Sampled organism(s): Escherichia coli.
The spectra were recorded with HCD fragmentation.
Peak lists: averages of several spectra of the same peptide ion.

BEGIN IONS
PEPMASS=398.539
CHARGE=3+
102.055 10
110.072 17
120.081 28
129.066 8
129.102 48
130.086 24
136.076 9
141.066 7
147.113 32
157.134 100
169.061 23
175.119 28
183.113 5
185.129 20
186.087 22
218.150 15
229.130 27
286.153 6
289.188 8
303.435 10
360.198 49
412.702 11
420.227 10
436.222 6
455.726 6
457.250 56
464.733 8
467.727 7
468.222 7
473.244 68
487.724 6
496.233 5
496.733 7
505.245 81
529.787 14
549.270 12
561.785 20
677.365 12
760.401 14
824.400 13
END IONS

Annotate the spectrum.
[(147.113, "y1"), (218.150, "y2"), (289.188, "y3"), (420.227, "y4"), (549.270, "y5"), (677.365, "y6"), (824.400, "y7"), (412.702, "y7++"), (505.245, "y9++"), (561.785, "y10++"), (185.129, "b2"), (129.102, "y1-H2O"), (130.086, "y1-NH3"), (760.401, "y7-CH4SO"), (467.727, "y8-H2O++"), (468.222, "y8-NH3++"), (473.244, "y9-CH4SO++"), (496.733, "y9-NH3++"), (529.787, "y10-CH4SO++"), (157.134, "a2"), (186.087, "int(GQ)"), (102.055, "immonium E")]

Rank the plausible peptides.
1. ALGQM[+15.9949]KEMAAK (99%)

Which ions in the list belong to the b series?
b2.

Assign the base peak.
That peak, m/z 157.134, is a2: the first 2 residues (AL), charge 1+, minus CO.